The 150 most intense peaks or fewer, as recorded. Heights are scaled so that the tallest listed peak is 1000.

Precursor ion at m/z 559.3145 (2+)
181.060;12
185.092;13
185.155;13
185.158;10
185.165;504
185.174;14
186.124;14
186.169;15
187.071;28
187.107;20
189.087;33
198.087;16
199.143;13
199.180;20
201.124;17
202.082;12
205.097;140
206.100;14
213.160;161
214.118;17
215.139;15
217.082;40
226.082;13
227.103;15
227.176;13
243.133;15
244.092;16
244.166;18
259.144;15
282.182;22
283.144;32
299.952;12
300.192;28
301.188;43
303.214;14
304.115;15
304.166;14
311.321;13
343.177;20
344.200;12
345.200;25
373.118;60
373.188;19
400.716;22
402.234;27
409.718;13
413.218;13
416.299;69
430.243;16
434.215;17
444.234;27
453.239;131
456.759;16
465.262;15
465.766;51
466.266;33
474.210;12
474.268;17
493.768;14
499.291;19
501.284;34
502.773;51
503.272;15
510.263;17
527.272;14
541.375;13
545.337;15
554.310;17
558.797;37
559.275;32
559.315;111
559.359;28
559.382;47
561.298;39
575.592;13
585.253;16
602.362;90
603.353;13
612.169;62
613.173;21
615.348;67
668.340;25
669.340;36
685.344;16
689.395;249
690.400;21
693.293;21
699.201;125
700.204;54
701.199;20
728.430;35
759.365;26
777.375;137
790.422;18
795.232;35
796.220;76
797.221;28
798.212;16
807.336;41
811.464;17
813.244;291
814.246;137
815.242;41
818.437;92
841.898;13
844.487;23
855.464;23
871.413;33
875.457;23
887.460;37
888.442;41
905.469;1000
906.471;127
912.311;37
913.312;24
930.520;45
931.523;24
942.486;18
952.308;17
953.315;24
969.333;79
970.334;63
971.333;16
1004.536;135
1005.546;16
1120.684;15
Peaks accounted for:
y2 +RK: 303.214
y3 +I: 416.299
y4 +E: 545.337
y5 +G: 602.362
y6 +S: 689.395
y6^2: 345.200
y7 +E: 818.437
y7^2: 409.718
y8 +S: 905.469
y8^2: 453.239
y9 +V: 1004.536
y9^2: 502.773
b2 +IV: 213.160
b3 +S: 300.192
y7-H2O^2: 400.716
y8-H2O: 887.460
y8-NH3: 888.442
y8-H2O^2: 444.234
y9-H2O^2: 493.768
b3-H2O: 282.182
a2: 185.165
precursor^2: 559.315
int GE: 187.071
int VS: 187.107
int SE-CO: 189.087
int EI-CO: 215.139
int SE: 217.082
int EI: 243.133
int SES: 304.115
a2 M+1: 186.169
y9^2 M+1: 503.272
y6 M+1: 690.400
y8 M+1: 906.471
y9 M+1: 1005.546
Putative IDs:
* IVSESGEIRK	0.99
PTMs: none; Chemical formula: C47H84N14O17; Cleavages seen: 8 of 9; Protein: DNA-directed RNA polymerase subunit beta' (rpoC, Q8KG14); Residues: 1145-1154; Taxon: Chlorobaculum tepidum; Cleavage: one end was not made by the enzyme; Order not fixed by the main ion series: R9-K10

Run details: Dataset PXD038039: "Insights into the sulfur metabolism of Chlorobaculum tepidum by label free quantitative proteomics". The sample material stems from Chlorobaculum tepidum TLS. Conditions of this sample: material: whole cell lysate; time: 40 hours post incubation. The digestion used trypsin. Peptides were fragmented with HCD.